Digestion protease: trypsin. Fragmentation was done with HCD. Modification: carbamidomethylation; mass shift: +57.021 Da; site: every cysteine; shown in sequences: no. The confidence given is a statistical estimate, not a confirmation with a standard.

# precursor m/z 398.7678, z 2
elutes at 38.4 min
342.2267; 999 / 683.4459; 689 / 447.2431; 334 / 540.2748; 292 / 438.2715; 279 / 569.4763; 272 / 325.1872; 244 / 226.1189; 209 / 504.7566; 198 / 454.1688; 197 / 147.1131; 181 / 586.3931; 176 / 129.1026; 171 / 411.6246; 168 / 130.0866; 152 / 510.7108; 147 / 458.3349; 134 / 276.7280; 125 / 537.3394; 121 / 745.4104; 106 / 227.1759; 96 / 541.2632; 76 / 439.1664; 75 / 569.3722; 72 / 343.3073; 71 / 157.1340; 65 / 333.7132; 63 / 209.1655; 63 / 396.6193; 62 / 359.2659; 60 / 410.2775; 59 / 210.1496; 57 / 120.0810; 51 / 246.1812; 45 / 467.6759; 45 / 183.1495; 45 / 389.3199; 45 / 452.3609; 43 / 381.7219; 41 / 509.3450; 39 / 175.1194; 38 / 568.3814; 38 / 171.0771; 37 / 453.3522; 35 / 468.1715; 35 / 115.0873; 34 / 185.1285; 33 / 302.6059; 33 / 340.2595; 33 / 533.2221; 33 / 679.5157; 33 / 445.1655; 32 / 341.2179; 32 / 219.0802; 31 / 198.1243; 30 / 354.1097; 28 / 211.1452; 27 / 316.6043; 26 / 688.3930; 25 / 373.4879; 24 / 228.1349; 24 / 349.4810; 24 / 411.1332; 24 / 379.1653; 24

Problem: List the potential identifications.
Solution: IPQVLVK [0.99]

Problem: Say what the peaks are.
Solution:
ion	m/z
y1-H2O	129.1026
y1-NH3	130.0866
y1	147.1131
a2	183.1495
internal-PQ-CO	198.1243
b2	211.1452
internal-PQ	226.1189
internal-QV	228.1349
y2	246.1812
internal-PQV	325.1872
y6-NH3^2	333.7132
internal-QVL	341.2179
y6^2	342.2267
y3	359.2659
a4	410.2775
b4	438.2715
y4	458.3349
internal-PQVLV	537.3394
y5-NH3	569.3722
y5	586.3931
y6	683.4459

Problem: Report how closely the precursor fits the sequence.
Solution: Using the theoretical m/z of 398.7682, one obtains an error of -1.0 ppm.

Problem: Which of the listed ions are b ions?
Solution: b2 and b4.

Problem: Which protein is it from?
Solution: Mediator of RNA polymerase II transcription subunit 24 (MED24, O75448), residues 313 to 319.

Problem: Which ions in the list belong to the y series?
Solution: y1, y2, y3, y4, y5 and y6.